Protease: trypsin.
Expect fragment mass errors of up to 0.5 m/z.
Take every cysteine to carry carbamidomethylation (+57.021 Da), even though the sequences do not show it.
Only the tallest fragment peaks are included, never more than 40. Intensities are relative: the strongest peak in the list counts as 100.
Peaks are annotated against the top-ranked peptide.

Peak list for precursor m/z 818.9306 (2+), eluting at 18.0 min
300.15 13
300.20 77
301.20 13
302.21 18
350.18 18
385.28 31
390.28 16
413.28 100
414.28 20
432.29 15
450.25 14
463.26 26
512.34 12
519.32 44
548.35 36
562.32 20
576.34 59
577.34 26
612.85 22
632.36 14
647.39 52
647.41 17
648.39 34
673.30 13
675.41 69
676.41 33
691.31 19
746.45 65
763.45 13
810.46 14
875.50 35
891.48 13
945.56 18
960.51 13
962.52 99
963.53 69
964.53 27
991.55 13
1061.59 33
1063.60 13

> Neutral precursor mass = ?
First m/z − 1.00728, then × 2: 1635.847 Da.

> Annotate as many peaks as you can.
y4	432.29
y5	519.32
y6	647.39
y7	746.45
y8	875.50
y9	962.52
y10	1061.59
y11^2	612.85
b3	300.20
b4	413.28
b5	576.34
b6	675.41
b8	891.48
y9-NH3	945.56
a4	385.28
a5	548.35
b5 isotope	577.34
b6 isotope	676.41
y9 isotope	963.53

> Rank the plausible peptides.
GELLYVSEVQSGSLR [99%]

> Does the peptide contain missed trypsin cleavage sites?
Zero missed sites.

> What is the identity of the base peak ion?
Peak at m/z 413.28, assigned b4: the first 4 residues (GELL), charge 1+.

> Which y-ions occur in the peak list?
y4, y5, y6, y7, y8, y9, y10 and y11.

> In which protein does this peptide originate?
Vacuolar protein sorting-associated protein 38 (VPS38, Q05919), residues 52 to 66.